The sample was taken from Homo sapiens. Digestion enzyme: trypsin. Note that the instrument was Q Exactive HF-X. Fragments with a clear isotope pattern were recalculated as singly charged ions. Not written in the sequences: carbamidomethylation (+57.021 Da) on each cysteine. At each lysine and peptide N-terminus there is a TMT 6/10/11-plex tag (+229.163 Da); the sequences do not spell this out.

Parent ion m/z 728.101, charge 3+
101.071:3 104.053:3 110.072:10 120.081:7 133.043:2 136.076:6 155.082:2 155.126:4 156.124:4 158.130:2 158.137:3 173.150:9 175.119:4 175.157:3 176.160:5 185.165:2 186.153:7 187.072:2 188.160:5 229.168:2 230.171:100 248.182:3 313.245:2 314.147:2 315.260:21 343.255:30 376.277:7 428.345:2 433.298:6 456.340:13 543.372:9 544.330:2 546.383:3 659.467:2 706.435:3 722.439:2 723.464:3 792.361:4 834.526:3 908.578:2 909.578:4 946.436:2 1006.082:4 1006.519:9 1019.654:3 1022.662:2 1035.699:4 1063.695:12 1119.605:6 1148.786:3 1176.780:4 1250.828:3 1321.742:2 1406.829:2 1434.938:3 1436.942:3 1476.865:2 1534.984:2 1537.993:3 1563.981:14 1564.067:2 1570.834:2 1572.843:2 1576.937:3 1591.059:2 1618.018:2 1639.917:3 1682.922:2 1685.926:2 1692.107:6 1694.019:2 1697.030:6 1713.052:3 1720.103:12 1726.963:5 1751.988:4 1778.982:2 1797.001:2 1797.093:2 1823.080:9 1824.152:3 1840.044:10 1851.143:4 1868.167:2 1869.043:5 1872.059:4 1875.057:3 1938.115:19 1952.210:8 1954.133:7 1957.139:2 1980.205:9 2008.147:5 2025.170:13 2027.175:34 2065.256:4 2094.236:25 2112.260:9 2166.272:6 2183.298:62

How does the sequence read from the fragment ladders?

Precursor m/z 728.101, charge 3+, neutral mass 2181.281 Da.

y series, reading in from the C-terminus, initial value water plus a proton (19.018):
y 1006.519: +987.501 = an unread stretch
y 1119.605: +113.086 = L/I
y 1476.865: +357.260 = K(+229.16)
y 1639.917: +163.052 = Y
y 1726.963: +87.046 = S
y 1840.044: +113.081 = L/I
Beyond the last y ion, up to the whole peptide (MH+): 342.24 = L/I with the terminal +229.16

The b ions, taken from the N-terminus, build up from a proton (1.007):
b1 343.255: +342.248 = L/I with the terminal +229.16
b2 456.340: +113.085 = L/I
b3 543.372: +87.032 = S
b4 706.435: +163.063 = Y
b5 1063.695: +357.260 = K(+229.16)
b6 1176.780: +113.085 = L/I
b8 1591.059: +414.279 = a gap that could be G + K(+229.16)
b9 1720.103: +129.044 = E
b10 1851.143: +131.040 = M
Step from the last b ion to MH+ less water: 313.13 = an unread stretch

These steps get as far as LLSYKL[414.279 Da]EM[313.13 Da], leaving the gaps open. L is written for L/I.

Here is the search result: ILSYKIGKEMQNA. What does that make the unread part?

414.279 Da is GK[TMT6plex], whose residues add up to 414.279.
313.13 Da is QNA, whose residues add up to 313.139.
The peptide's calculated mass is 2181.280 Da.

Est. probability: 99%
Fragment assignments: 1006.52 -> y7 | 1119.61 -> y8 | 1476.87 -> y9 | 1639.92 -> y10 | 1726.96 -> y11 | 1840.04 -> y12 | 343.26 -> b1 | 456.34 -> b2 | 543.37 -> b3 | 706.44 -> b4 | 1063.70 -> b5 | 1176.78 -> b6 | 1591.06 -> b8 | 1720.10 -> b9 | 1851.14 -> b10 | 187.07 -> y2-NH3 | 314.15 -> y3-H2O | 315.26 -> a1 | 428.35 -> a2 | 1035.70 -> a5 | 1148.79 -> a6 | 1692.11 -> a9 | 544.33 -> int. GKE | 101.07 -> immonium Q | 104.05 -> immonium M | 136.08 -> immonium Y | 230.17 -> whole tag